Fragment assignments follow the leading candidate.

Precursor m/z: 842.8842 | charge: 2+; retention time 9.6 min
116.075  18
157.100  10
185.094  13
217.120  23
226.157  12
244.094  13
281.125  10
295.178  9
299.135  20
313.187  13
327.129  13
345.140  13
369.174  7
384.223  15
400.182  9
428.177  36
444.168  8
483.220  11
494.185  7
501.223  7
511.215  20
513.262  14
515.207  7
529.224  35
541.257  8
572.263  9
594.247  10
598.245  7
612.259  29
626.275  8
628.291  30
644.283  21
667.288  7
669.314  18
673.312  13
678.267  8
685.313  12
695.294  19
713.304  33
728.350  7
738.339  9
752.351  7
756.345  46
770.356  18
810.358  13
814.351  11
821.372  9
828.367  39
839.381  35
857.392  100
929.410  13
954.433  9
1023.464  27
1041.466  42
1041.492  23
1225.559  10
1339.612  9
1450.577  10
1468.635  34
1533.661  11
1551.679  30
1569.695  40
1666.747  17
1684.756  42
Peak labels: 217.120: y2+ +TP, 644.283: y6+, 828.367: y8+ +PS, 929.410: y9+ +T, 185.094: b2+ +SP, 313.187: b3+ +K, 384.223: b4+ +A, 513.262: b5+ +E, 628.291: b6+ +D, 685.313: b7+ +G, 756.345: b8+ +A, 857.392: b9+ +T, 954.433: b10+ +P, 1041.492: b11+ +S, 1225.559: b13+ +PS, 1339.612: b14+ +N, 1468.635: b15+ +E, 1569.695: b16+ +T, 529.224: y5-H2O+, 626.275: y6-H2O+, 713.304: y7-H2O+, 810.358: y8-H2O+, 295.178: b3-H2O+, 667.288: b7-H2O+, 738.339: b8-H2O+, 839.381: b9-H2O+, 1023.464: b11-H2O+, 1551.679: b16-H2O+, 157.100: a2+, 728.350: a8+, 1684.756: prec+, 226.157: int(PK), 244.094: int(NE), 281.125: int(PSN-H2O), 299.135: int(PSN), 327.129: int(NET-H2O), 345.140: int(NET), 369.174: int(PSPS), 428.177: int(PSNE), 483.220: int(PSPSN), 541.257: int(PKAED), 612.259: int(PSPSNE)
Peptide candidates: {"SPKAEDGATPSPSNETP": "99%"}
Mods: none
Elemental formula: C69H109N19O30
Monoisotopic mass: 1683.7588 Da
Precursor mass error: -2.9 ppm
Intensity explained: 76%
Cleavages seen: 14 of 16
Protein match: Myristoylated alanine-rich C-kinase substrate (MARCKS, P29966)
Order not shown by the fragments: S1-P2, P12-S13

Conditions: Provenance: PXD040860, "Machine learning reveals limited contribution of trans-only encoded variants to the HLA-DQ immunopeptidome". Material from Homo sapiens was analysed. Sample details: run type: fraction series; strain: IHW09090; material: HLA-homozygous B lymphoblastoid cells; medium: RPMI with 15% fetal bovine serum and sodium pyruvate; extract: HLA-DQ-bound peptides (SPVL3 antibody affinity eluate); fraction: RP-HPLC fraction 15. Protease digestion: not performed. The experiment used TripleTOF 5600 as its mass spectrometer.